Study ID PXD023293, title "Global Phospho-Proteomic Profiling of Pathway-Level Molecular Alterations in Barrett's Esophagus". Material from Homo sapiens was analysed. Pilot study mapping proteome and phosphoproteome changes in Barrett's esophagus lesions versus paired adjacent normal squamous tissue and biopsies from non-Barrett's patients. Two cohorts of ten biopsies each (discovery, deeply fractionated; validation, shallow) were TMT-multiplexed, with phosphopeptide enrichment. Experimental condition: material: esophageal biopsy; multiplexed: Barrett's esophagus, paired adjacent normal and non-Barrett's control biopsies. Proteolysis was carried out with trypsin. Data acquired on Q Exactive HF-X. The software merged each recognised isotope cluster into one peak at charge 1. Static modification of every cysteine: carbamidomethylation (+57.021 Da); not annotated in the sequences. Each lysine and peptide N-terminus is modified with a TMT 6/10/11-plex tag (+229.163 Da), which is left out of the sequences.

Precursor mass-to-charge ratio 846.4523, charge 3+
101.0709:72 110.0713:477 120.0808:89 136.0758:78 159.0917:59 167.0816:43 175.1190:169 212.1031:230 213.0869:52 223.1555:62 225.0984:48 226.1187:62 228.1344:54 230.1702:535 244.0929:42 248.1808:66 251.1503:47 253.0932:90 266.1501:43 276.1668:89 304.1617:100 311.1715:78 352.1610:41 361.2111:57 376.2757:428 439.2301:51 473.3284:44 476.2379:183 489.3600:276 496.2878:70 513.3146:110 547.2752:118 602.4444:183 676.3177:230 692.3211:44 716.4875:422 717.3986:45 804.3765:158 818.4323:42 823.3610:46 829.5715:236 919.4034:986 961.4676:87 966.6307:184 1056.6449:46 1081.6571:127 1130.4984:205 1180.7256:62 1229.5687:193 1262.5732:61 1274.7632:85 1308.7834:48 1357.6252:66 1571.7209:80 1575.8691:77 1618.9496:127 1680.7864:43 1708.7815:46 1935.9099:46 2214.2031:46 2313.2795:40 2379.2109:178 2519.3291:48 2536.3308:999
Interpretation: MDAEQDPNVQVDHLNLLK, 0.99
Modifications: only the fixed ones
Chemical formula: C104[13C]8H183N27[15N]2O35S
Calculated monoisotopic mass: 2536.3361 Da
Share of listed intensity explained: 69%
Bond coverage: 16 of 17
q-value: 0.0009
Protein match: Nucleobindin-1 (NUCB1, Q02818)
Residues: 119-136
Neutral mass: 2536.335 Da
Residues the ladder does not order: P7-N8
Peak annotations: 101.0709: immonium Q, 110.0713: immonium H, 212.1031: internal PN, 213.0869: internal DP, 223.1555: internal HL-CO, 225.0984: internal DH-CO, 228.1344: internal VQ, 230.1702: tag ion, 244.0929: internal QD, 251.1503: internal HL, 253.0932: internal DH, 311.1715: internal PNV, 352.1610: internal VDH, 361.2111: b1, 376.2757: y1, 439.2301: internal PNVQ, 476.2379: b2, 489.3600: y2, 547.2752: b3, 602.4444: y3, 676.3177: b4, 716.4875: y4, 804.3765: b5, 829.5715: y5, 919.4034: b6, 966.6307: y6, 1081.6571: y7, 1130.4984: b8, 1180.7256: y8, 1229.5687: b9, 1308.7834: y9, 1357.6252: b10, 1571.7209: b12, 1618.9496: y12, 1680.7864: a13, 1708.7815: b13, 1935.9099: b15